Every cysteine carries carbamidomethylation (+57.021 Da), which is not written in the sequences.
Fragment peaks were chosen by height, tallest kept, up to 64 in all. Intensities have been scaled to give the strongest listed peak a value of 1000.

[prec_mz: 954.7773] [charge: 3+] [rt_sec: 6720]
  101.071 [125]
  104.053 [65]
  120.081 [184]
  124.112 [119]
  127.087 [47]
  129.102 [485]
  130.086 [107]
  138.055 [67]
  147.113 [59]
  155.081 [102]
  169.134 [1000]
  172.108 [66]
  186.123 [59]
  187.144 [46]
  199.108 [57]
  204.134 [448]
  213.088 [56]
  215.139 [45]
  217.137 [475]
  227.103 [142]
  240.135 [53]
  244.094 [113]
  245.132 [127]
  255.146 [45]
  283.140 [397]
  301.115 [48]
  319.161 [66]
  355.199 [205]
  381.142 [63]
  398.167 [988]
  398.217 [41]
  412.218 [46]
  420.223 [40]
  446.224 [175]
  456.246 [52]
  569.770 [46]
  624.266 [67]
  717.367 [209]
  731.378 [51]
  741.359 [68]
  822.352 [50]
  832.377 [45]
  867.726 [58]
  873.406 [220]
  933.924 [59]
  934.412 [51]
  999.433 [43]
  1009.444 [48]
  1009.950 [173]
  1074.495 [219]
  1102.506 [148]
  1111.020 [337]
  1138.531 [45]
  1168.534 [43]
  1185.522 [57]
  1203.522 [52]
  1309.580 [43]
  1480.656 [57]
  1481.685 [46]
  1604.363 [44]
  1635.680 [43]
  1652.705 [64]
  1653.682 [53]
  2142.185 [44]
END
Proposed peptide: LMPGQDPEKTIGDMFQNQDRNQDGK (prob. 99%)
Formula: C118H188N36O43S2; Intensity explained: 62%; Source protein: Peptidyl-prolyl cis-trans isomerase FKBP10 (FKBP10, Q96AY3); Taxon: Homo sapiens; Residues whose order the peaks leave open: L1-M2, P3-Q5, P7-K9, T10-I11, G12-D13, M14-Q16, N17-D19, R20-Q22
What each peak is:
m/z 147.113: y(1)
m/z 204.134: y(2)
m/z 319.161: y(3)
m/z 717.367: y(6)
m/z 1074.495: y(9)
m/z 1480.656: y(12)
m/z 1652.705: y(14)
m/z 933.924: y(16)(2+)
m/z 1111.020: y(19)(2+)
m/z 1168.534: y(20)(2+)
m/z 873.406: y(23)(3+)
m/z 245.132: b(2)
m/z 129.102: y(1)-18
m/z 130.086: y(1)-17
m/z 186.123: y(2)-18
m/z 1185.522: y(10)-17
m/z 1635.680: y(14)-17
m/z 1102.506: y(19)-17(2+)
m/z 217.137: a(2)
m/z 283.140: int PGQ
m/z 301.115: int GQD
m/z 355.199: int PEK
m/z 398.167: int PGQD
m/z 456.246: int PEKT
m/z 624.266: int PGQDPE
m/z 101.071: imm. Q
m/z 104.053: imm. M
m/z 120.081: imm. F

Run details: The sample under study is from Homo sapiens. Digestion was done with trypsin. The fragments were produced by HCD.